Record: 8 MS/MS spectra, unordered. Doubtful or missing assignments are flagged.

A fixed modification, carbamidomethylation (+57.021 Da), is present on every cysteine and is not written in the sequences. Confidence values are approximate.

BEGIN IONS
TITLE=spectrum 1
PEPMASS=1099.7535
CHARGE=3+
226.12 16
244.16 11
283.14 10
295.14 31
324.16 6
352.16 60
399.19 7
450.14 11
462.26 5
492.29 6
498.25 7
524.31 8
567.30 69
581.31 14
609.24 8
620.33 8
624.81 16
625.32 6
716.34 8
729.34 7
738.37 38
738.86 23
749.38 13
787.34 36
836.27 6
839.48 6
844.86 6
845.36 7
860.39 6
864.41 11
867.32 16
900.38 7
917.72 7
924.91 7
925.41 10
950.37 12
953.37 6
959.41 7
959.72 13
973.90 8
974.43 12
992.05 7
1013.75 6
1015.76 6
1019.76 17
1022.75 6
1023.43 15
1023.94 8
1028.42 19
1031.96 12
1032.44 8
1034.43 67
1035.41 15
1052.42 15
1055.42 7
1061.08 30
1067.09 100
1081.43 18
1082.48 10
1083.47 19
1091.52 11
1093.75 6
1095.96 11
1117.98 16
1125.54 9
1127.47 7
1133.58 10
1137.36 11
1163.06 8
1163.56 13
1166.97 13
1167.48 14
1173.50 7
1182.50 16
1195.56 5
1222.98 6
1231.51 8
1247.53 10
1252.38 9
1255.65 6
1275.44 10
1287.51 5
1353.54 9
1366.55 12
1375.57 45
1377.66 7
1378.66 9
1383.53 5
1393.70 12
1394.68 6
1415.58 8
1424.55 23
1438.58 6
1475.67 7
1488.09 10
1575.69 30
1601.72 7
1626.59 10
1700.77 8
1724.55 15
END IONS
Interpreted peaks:
462.26,y4
620.33,y6
749.38,y7
864.41,y8
1133.58,y10
567.30,y10^2
624.81,y11^2
787.34,y14^2
844.86,y15^2
973.90,y17^2
1023.43,y18^2
1166.97,y21^2
1231.51,y22^2
1424.55,y25^2
226.12,b3
283.14,b4
450.14,b5
836.27,b8
1137.36,b11
1252.38,b12
1724.55,b16
1475.67,y14-H3PO4
738.37,y14-H3PO4^2
860.39,y16-H3PO4^2
900.38,y16-H2O^2
924.91,y17-H3PO4^2
974.43,y18-H3PO4^2
1031.96,y19-H3PO4^2
1117.98,y21-H3PO4^2
1182.50,y22-H3PO4^2
1222.98,y22-NH3^2
1287.51,y23-NH3^2
1375.57,y25-H3PO4^2
352.16,b5-H3PO4
609.24,b7-H3PO4
867.32,b9-H3PO4
1626.59,b16-H3PO4
1067.09,p-H3PO4^3
1093.75,p-H2O^3
625.32,y11^2 13C
738.86,y14-H3PO4^2 13C
845.36,y15^2 13C
925.41,y17-H3PO4^2 13C
1023.94,y18^2 13C
1032.44,y19-H3PO4^2 13C
1167.48,y21^2 13C
Assignment: GPAGS[Phospho]PCEEGDDVEEDGTS[Phospho]DLRDEASSVTR, tentative, 60% / GPAGS[Phospho]PCEEGDDVEEDGT[Phospho]SDLRDEASSVTR, tentative, 40%
The site of the modification is ambiguous.

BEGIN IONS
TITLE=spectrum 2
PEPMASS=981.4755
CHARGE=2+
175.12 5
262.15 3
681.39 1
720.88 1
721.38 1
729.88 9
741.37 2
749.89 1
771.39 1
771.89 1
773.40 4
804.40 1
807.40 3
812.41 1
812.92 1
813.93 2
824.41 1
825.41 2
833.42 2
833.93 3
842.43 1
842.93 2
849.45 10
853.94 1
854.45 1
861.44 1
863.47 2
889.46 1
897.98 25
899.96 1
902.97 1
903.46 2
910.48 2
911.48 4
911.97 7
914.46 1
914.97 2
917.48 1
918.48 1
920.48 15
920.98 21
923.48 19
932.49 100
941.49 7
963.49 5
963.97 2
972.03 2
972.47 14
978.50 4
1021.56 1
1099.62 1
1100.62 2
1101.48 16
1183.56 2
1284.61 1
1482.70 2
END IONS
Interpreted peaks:
175.12,y1
262.15,y2
773.40,y6
1183.56,y10
1284.61,y11
749.89,y13^2
813.93,y14^2
849.45,y15^2
897.98,y16^2
741.37,y13-NH3^2
889.46,y16-NH3^2
681.39,b7-H3PO4
1101.48,b10-NH3
932.49,p-H3PO4^2
972.47,p-H2O^2
Assignment: S[Phospho]PAKTITPQNAPREESR, confident, 99%

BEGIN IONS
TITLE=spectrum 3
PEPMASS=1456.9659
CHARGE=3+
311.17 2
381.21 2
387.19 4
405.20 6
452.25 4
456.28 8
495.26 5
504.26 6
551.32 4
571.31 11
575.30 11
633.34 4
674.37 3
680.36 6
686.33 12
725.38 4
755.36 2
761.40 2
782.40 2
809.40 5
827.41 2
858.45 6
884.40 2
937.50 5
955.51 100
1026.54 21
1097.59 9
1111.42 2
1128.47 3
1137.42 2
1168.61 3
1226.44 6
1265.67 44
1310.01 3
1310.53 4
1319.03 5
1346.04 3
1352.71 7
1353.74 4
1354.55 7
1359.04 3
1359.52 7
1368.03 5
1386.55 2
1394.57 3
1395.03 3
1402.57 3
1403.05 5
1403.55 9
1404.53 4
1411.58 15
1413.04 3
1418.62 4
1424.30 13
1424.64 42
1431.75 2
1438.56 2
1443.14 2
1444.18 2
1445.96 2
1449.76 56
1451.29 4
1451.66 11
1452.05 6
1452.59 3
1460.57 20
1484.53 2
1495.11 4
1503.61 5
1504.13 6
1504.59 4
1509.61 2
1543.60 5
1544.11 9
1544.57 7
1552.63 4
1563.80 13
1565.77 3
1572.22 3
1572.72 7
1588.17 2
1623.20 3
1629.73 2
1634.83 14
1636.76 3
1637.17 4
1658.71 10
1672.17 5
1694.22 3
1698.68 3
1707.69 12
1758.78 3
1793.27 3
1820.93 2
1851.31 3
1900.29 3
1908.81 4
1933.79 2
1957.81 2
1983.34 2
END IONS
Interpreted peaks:
405.20,y3
504.26,y4
575.30,y5
674.37,y6
761.40,y7
858.45,y8
955.51,y9
1026.54,y10
1097.59,y11
1168.61,y12
1265.67,y13
633.34,y13^2
1352.71,y14
1449.76,y15
725.38,y15^2
1563.80,y16
782.40,y16^2
1634.83,y17
1820.93,y19
1572.22,y30^2
1629.73,y31^2
1758.78,y33^2
456.28,b4
571.31,b5
686.33,b6
1111.42,b9
1226.44,b10
1484.53,b12
1137.42,b18^2
1368.03,b23^2
1403.55,b24^2
1460.57,b25^2
1552.63,b27^2
1672.17,b30^2
1707.69,b31^2
387.19,y3-H2O
937.50,y9-H2O
1431.75,y15-H2O
809.40,y17-NH3^2
1793.27,y34-H3PO4^2
755.36,b7-H3PO4
884.40,b8-H3PO4
1128.47,b10-H3PO4
1386.55,b12-H3PO4
1319.03,b23-H3PO4^2
1359.04,b23-H2O^2
1359.52,b23-NH3^2
1354.55,b24-H3PO4^2
1395.03,b24-NH3^2
1411.58,b25-H3PO4^2
1452.05,b25-NH3^2
1503.61,b27-H3PO4^2
1543.60,b27-H2O^2
1544.11,b27-NH3^2
1623.20,b30-H3PO4^2
1658.71,b31-H3PO4^2
1698.68,b31-H2O^2
1424.30,p-H3PO4^3
1451.29,p-NH3^3
311.17,int(PAAA)
381.21,int(PPSV)
452.25,int(PPSVA)
495.26,int(PSPAAA)
551.32,int(PPSVAV)
1424.64,p-H3PO4^3 13C
1504.13,b27-H3PO4^2 13C
1572.72,y30^2 13C
Assignment: VKLDDDS[Phospho]EEDEESRECQESTSSVANPSPAAAPPSVAVEEK, confident, 99%

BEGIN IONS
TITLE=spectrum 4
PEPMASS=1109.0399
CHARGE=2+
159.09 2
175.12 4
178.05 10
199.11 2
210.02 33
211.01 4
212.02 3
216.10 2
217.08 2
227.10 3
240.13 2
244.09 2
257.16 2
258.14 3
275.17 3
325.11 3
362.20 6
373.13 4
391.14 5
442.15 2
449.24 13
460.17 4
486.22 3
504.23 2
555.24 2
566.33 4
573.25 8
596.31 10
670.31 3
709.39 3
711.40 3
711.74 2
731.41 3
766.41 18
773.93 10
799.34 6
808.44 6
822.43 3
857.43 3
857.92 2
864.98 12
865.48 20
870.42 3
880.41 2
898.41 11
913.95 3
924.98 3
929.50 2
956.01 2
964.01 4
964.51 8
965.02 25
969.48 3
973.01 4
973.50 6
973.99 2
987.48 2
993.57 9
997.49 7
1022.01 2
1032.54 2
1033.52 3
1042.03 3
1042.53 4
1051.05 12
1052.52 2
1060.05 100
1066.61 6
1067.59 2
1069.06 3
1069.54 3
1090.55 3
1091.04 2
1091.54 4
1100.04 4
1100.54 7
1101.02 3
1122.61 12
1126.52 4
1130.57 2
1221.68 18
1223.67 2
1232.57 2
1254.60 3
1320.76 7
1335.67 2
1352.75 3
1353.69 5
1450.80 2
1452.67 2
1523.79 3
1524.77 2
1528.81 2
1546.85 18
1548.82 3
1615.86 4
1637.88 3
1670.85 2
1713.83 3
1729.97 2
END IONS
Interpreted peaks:
275.17,y2
362.20,y3
449.24,y4
596.31,y5
709.39,y6
766.41,y7
865.48,y8
993.57,y9
1122.61,y10
1221.68,y11
1320.76,y12
1546.85,y14
773.93,y14^2
1713.83,y15
857.43,y15^2
913.95,y16^2
1022.01,y18^2
391.14,b4
504.23,b5
257.16,y2-H2O
258.14,y2-NH3
1615.86,y15-H3PO4
808.44,y15-H3PO4^2
864.98,y16-H3PO4^2
929.50,y17-H3PO4^2
969.48,y17-H2O^2
973.01,y18-H3PO4^2
244.09,b3-H2O
373.13,b4-H2O
486.22,b5-H2O
573.25,b6-H3PO4
670.31,b7-H3PO4
799.34,b8-H3PO4
898.41,b9-H3PO4
997.49,b10-H3PO4
1126.52,b11-H3PO4
1254.60,b12-H3PO4
1353.69,b13-H3PO4
1523.79,b15-H3PO4
1670.85,b16-H3PO4
1060.05,p-H3PO4^2
1100.04,p-H2O^2
199.11,int(PE-CO)
216.10,int(SQ)
217.08,int(SE)
227.10,int(PE)
973.50,y18-H3PO4^2 13C
973.99,y18-H3PO4^2 13C2
1100.54,p-H2O^2 13C
1524.77,b15-H3PO4 13C
Assignment: SSSELS[Phospho]PEVVEKVGLFSSQK, confident, 99%

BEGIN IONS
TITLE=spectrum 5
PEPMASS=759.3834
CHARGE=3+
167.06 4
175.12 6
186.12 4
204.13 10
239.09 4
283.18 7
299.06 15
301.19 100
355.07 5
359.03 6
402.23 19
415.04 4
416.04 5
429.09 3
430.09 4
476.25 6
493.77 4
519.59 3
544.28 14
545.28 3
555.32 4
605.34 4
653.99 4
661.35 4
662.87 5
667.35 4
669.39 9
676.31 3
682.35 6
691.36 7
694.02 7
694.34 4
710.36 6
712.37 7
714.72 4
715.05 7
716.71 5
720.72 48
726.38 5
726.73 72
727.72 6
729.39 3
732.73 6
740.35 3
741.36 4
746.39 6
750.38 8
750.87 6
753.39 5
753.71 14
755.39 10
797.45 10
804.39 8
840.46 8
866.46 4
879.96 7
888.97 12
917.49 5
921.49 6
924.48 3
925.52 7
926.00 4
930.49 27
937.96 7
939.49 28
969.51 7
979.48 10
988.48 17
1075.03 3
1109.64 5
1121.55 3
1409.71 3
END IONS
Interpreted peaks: none
Assignment: not identified

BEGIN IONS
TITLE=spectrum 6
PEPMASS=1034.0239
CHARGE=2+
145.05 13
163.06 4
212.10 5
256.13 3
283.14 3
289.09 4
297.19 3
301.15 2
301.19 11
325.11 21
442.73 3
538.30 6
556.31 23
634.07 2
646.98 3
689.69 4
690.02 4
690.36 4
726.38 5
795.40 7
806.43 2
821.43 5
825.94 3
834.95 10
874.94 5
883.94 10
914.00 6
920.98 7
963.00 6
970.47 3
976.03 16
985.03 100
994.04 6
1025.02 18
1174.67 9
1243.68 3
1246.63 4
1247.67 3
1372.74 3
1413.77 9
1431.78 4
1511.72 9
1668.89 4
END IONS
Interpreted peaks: none
Assignment: no reliable match

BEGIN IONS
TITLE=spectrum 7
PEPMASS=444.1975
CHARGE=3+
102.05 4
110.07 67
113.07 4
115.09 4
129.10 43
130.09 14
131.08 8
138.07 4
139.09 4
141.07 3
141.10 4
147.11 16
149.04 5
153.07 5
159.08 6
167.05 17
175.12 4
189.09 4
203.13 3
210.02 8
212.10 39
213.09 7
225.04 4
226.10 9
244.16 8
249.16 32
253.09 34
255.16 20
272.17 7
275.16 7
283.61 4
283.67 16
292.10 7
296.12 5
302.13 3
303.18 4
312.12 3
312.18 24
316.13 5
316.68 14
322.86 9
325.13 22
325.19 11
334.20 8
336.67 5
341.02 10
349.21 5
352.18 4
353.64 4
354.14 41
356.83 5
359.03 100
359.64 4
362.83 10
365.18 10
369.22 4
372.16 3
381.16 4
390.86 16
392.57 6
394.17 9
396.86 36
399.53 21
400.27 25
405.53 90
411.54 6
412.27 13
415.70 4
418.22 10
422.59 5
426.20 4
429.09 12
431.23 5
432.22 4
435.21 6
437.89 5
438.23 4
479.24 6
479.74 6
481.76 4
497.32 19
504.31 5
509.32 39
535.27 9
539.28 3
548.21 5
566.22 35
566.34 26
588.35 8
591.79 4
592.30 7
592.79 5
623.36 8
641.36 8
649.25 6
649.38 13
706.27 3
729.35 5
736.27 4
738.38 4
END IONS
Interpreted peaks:
147.11,y1
400.27,y3
497.32,y4
249.16,y4^2
253.09,b2
354.14,b3
226.10,b4^2
566.22,b5
283.61,b5^2
129.10,y1-H2O
130.09,y1-NH3
566.34,y5-H3PO4
283.67,y5-H3PO4^2
334.20,y6-H3PO4^2
548.21,b5-H2O
649.25,b6-H2O
325.13,b6-H2O^2
411.54,p-H3PO4^3
110.07,imm. H
Assignment: HDTPDTS[Phospho]PPRK, confident, 98%

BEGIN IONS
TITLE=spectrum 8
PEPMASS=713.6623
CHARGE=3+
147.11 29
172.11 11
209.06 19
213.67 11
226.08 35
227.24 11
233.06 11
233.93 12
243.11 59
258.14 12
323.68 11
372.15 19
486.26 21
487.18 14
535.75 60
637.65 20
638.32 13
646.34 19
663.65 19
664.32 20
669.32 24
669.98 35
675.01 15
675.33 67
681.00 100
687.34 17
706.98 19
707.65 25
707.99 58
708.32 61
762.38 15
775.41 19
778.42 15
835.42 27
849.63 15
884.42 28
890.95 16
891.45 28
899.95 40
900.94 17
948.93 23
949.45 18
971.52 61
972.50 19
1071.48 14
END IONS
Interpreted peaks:
147.11,y1
646.34,y5
323.68,y5^2
775.41,y6
971.52,y8
486.26,y8^2
762.38,y12^2
884.42,y14^2
948.93,y15^2
243.11,b2
372.15,b3
487.18,b4
258.14,y2-NH3
835.42,y14-H3PO4^2
899.95,y15-H3PO4^2
226.08,b2-NH3
535.75,b9-H3PO4^2
681.00,p-H3PO4^3
707.65,p-H2O^3
707.99,p-NH3^3
708.32,p-NH3^3 13C
972.50,y8 13C
Assignment: NQEDEKTRS[Phospho]PVEKENQK, confident, 98%

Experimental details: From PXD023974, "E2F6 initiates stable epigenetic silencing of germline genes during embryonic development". This one is from Mus musculus. Source instrument: Q Exactive Plus.